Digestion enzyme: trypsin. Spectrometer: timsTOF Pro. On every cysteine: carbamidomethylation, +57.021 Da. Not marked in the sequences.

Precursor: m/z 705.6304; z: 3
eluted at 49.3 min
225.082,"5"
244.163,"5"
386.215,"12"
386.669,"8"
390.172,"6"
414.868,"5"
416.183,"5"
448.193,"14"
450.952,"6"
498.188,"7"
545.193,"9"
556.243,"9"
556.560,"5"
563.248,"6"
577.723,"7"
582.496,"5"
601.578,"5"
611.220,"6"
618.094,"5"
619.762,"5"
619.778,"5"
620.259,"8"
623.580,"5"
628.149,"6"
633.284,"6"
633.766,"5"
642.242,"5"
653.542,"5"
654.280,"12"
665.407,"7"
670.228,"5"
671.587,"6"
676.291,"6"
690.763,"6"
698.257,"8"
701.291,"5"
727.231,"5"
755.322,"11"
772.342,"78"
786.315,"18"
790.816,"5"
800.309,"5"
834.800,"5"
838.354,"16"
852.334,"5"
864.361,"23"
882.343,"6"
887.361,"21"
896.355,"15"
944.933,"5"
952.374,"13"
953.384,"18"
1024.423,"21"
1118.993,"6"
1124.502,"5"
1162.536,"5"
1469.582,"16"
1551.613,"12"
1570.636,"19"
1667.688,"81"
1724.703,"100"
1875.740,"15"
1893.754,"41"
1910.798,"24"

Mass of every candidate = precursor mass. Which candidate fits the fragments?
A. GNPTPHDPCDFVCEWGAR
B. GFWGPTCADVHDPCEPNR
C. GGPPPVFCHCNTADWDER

B, namely GFWGPTCADVHDPCEPNR. Matching b and y ions: 0 for A, 12 for B and 0 for C.

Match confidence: secure, 99%
Peak assignments: 386.215 -> y3, 386.669 -> y6^2, 448.193 -> b4, 619.762 -> y10^2, 620.259 -> y10^2 iso1, 755.322 -> y6-NH3, 772.342 -> y6, 887.361 -> y7, 1024.423 -> y8, 1469.582 -> y12, 1570.636 -> y13, 1667.688 -> y14, 1724.703 -> y15, 1893.754 -> y16-NH3, 1910.798 -> y16